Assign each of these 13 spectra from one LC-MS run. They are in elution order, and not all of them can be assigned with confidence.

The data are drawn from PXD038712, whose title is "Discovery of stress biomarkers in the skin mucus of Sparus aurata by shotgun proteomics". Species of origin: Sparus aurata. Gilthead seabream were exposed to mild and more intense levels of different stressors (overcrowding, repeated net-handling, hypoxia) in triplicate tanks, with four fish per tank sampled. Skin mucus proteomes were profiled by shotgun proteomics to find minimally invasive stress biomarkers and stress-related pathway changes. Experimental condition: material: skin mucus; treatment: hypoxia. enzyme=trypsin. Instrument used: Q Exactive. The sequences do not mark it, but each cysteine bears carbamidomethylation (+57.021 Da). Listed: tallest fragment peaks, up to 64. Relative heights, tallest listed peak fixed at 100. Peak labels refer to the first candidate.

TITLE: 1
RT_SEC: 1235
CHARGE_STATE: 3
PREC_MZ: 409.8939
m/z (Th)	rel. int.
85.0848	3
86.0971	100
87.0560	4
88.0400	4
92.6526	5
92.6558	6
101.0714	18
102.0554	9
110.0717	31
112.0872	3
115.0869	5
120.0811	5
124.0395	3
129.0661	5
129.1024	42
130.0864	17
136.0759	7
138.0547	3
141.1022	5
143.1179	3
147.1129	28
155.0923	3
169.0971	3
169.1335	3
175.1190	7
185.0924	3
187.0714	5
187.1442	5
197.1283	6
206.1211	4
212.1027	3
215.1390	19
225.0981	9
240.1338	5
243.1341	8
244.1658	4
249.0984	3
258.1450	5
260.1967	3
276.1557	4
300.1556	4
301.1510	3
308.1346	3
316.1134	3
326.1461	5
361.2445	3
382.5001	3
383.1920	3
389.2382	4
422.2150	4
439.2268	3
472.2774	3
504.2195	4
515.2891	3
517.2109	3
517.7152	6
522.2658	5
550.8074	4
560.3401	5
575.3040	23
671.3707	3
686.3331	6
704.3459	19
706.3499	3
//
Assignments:
y_1 +K	147.1129
y_2 +L	260.1967
y_3 +T	361.2445
y_5 +AQ	560.3401
b_2 +SH	225.0981
b_3 +T	326.1461
b_4 +L	439.2268
y_1-H2O	129.1024
y_1-NH3	130.0864
y_4-NH3	472.2774
y_6-NH3	671.3707
b_3-H2O	308.1346
b_5-H2O	522.2658
TL-CO internal	187.1442
TL-H2O internal	197.1283
TL internal	215.1390
TQA internal	301.1510
imm. L/I	86.0971
imm. Q	101.0714
imm. H	110.0717
Peptide call: SHTLTQAQTLK - 0.95
Modifications: none
Source protein: SKI3 subunit of superkiller complex (SKIC3, A0A671Y6Z5)
Residues: 747-757
Species: Sparus aurata
Measured neutral mass: 1226.660 Da

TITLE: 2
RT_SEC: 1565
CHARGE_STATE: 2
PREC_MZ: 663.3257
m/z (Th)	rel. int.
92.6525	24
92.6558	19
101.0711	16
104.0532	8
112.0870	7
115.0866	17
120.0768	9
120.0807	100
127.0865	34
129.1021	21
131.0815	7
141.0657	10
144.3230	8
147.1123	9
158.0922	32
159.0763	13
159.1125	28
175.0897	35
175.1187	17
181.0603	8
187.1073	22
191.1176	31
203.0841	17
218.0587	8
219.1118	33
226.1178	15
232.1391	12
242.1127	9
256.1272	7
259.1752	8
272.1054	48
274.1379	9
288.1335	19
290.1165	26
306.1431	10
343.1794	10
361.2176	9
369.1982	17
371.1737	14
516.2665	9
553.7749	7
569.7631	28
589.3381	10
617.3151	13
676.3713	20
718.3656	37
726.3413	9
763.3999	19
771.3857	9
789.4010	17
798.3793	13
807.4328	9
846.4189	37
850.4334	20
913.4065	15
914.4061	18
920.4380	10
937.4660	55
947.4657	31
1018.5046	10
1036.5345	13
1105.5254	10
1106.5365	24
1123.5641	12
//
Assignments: -
Peptide call: no peptide assigned
Measured neutral mass: 1324.637 Da
Some peaks fit a peptide that may have been co-isolated: FASATGATTFHGR (2+), giving y_1 175.1187, b_2 219.1118, y_2 232.1391, b_3 306.1431, y_3 369.1982, y_4 516.2665, y_5 617.3151, y_6 718.3656, y_7 789.4010, y_8 846.4189, y_9 947.4657, y_10 1018.5046

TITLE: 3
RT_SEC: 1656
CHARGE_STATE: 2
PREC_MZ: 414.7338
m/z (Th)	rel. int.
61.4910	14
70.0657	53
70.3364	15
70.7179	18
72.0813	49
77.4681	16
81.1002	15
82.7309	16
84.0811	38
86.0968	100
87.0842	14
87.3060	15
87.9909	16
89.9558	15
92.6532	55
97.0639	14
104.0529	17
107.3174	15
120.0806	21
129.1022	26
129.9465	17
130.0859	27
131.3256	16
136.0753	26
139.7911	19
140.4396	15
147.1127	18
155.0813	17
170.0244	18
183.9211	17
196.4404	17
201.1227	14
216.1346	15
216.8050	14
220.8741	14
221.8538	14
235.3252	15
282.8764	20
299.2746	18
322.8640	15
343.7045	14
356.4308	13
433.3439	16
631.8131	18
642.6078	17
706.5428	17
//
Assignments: -
Peptide call: no reliable match
Measured neutral mass: 827.453 Da

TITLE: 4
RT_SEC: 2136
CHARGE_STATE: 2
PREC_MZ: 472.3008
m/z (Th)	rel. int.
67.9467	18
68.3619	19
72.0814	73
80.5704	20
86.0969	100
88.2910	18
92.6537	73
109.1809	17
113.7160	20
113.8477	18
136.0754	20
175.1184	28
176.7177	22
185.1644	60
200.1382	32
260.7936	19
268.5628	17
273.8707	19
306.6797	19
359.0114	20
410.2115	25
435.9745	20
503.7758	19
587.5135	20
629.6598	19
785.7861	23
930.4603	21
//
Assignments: -
Peptide call: unknown
Measured neutral mass: 942.587 Da

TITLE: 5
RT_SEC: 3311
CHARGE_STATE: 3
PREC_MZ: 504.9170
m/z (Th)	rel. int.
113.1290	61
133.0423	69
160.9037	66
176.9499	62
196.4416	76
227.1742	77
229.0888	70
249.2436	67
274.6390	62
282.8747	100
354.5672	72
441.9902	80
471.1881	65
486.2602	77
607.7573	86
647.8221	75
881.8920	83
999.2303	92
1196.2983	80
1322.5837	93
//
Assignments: -
Peptide call: not identified
Measured neutral mass: 1511.729 Da

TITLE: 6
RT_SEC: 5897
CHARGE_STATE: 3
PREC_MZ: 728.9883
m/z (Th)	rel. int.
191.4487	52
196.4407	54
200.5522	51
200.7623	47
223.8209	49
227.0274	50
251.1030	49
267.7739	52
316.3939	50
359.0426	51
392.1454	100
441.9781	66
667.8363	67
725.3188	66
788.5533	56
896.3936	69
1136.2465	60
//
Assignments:
y_6	725.3188
y_9 +GGG	896.3936
b_3 +(ac)-ADY	392.1454
Peptide call: (ac)-ADYSSVAPPSSNAGGGMNDAFK - 0.60
Measured neutral mass: 2183.943 Da

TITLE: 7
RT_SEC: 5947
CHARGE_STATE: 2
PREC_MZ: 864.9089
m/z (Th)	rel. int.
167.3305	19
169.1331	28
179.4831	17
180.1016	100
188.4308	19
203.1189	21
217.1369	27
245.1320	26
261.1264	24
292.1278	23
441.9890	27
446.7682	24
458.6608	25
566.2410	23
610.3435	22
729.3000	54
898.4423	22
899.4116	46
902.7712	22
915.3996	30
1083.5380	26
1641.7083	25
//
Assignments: -
Peptide call: unidentified
Measured neutral mass: 1727.803 Da

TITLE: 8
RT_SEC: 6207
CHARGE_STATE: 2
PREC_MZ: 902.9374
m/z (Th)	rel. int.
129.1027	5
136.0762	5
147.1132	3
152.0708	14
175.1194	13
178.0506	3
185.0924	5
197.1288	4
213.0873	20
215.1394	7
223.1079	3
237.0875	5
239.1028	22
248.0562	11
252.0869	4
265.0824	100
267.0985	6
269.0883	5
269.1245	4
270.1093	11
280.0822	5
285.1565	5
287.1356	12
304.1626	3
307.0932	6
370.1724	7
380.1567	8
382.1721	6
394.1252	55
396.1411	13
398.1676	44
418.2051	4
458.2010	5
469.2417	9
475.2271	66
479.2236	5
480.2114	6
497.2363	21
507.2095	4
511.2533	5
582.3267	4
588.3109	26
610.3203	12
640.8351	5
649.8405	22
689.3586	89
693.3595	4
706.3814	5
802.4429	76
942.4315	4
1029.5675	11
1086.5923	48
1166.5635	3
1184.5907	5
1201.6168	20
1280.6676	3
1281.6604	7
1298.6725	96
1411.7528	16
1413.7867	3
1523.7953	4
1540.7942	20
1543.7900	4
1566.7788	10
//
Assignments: -
Peptide call: no confident match
Measured neutral mass: 1803.860 Da

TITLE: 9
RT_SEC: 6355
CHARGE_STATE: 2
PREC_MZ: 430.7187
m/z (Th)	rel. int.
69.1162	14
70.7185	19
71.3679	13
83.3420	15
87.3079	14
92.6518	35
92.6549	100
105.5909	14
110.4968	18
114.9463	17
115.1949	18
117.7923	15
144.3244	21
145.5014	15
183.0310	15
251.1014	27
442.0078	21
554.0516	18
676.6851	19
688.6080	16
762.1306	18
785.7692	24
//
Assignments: -
Peptide call: no confident match
Measured neutral mass: 859.423 Da

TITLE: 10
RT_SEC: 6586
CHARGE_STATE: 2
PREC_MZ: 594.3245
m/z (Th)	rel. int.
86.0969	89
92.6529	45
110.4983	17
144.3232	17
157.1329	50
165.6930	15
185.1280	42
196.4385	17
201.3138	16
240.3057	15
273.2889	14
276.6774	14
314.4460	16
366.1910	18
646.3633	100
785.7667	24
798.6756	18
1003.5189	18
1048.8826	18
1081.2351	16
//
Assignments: -
Peptide call: no confident match
Measured neutral mass: 1186.634 Da

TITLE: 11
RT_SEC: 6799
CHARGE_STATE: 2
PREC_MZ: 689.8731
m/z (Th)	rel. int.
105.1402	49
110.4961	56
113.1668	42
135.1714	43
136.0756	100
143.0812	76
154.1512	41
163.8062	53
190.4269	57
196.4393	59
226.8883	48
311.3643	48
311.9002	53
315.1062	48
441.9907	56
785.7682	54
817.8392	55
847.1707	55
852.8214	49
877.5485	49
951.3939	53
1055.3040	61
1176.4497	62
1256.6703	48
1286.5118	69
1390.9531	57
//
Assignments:
y_7	877.5485
b_2 +AA	143.0812
imm. Y	136.0756
Peptide call: AAAQCYIDLIIK - 0.55
Measured neutral mass: 1377.732 Da

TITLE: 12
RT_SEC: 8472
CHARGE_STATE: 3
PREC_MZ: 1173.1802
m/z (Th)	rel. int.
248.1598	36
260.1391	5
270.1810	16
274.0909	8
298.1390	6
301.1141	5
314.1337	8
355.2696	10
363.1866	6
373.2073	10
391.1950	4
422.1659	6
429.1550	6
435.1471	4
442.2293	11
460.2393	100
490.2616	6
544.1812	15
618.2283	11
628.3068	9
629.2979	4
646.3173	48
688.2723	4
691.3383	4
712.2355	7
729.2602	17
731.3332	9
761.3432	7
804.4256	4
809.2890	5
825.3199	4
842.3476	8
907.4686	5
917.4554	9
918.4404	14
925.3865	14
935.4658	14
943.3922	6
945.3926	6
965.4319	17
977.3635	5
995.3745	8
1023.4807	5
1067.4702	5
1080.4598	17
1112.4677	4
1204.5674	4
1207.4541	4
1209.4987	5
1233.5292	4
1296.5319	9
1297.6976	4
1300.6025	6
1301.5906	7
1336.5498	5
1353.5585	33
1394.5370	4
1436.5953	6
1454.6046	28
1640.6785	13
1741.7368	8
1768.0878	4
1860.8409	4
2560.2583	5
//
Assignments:
y_2 +TK	248.1598
y_3 +D	363.1866
y_4 +P	460.2393
y_5 +W	646.3173
y_6 +D	761.3432
y_8 +GF	965.4319
y_9 +D	1080.4598
y_10 +E	1209.4987
y_11 +S	1296.5319
y_12 +G	1353.5585
y_13 +T	1454.6046
y_14 +W	1640.6785
y_15 +T	1741.7368
b_3 +IVG	270.1810
b_8	804.4256
b_9 +M	935.4658
y_4-H2O	442.2293
y_5-H2O	628.3068
y_5-NH3	629.2979
y_13-H2O	1436.5953
b_9-H2O	917.4554
b_9-NH3	918.4404
b_18-NH3	1860.8409
a_9	907.4686
DGQ internal	301.1141
PDT internal	314.1337
GIGY internal	391.1950
GYNS internal	422.1659
PNGC internal	429.1550
DGFD internal	435.1471
PNGCD internal	544.1812
Peptide call: IVGIGYNSMPNGCDGQLTWTGSEDGFDWPDTK - 0.99
Modifications: only the fixed ones
Measured neutral mass: 3516.519 Da

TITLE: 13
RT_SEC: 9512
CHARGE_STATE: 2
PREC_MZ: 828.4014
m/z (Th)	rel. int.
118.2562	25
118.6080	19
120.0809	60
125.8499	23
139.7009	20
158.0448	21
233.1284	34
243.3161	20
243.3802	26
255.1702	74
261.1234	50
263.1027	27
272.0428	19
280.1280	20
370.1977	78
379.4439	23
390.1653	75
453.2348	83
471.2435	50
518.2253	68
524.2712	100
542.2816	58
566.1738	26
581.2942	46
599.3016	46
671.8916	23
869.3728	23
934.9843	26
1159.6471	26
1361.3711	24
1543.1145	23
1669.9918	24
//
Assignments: -
Peptide call: no confident match
Measured neutral mass: 1654.788 Da